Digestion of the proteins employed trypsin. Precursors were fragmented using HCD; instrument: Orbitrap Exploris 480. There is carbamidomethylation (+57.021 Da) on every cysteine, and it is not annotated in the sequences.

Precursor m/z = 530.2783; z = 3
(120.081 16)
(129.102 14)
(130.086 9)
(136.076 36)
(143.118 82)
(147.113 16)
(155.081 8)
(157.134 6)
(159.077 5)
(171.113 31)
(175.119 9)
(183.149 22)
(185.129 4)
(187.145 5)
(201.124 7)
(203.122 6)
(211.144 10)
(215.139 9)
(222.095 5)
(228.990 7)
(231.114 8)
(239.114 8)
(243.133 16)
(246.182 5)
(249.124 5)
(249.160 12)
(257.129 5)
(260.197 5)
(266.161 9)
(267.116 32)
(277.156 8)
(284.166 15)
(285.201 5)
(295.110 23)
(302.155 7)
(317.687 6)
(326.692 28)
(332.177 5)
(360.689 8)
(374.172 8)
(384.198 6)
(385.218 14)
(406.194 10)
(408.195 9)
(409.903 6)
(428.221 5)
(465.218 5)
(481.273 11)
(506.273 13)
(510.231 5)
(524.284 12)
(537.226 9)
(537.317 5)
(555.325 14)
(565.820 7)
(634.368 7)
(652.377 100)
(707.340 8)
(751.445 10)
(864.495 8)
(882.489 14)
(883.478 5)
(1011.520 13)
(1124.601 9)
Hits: {"AVMYLEMVPGITHK": 0.99}
Modified residues: none; Calculated monoisotopic mass: 1587.8153 Da; Mass error: -1.4 ppm; Explained intensity: 78%; Cleavages seen: 11 of 13; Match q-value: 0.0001
Labelled peaks:
m/z 147.11: y1
m/z 284.17: y2
m/z 385.22: y3
m/z 555.33: y5
m/z 652.38: y6
m/z 326.69: y6++
m/z 751.45: y7
m/z 882.49: y8
m/z 1011.52: y9
m/z 506.27: y9++
m/z 1124.60: y10
m/z 171.11: b2
m/z 302.16: b3
m/z 465.22: b4
m/z 707.34: b6
m/z 129.10: y1-H2O
m/z 130.09: y1-NH3
m/z 266.16: y2-H2O
m/z 481.27: y4-NH3
m/z 537.32: y5-H2O
m/z 634.37: y6-H2O
m/z 317.69: y6-H2O++
m/z 143.12: a2
m/z 524.28: precursor-H2O+++
m/z 155.08: PG internal
m/z 187.15: IT-CO internal
m/z 203.12: VM-CO internal
m/z 215.14: IT internal
m/z 231.11: VM internal
m/z 239.11: TH internal
m/z 243.13: LE internal
m/z 249.16: YL-CO internal
m/z 267.12: MY-CO internal
m/z 277.16: YL internal
m/z 295.11: MY internal
m/z 374.17: LEM internal
m/z 406.19: YLE internal
m/z 408.20: MYL internal
m/z 136.08: Imm-Y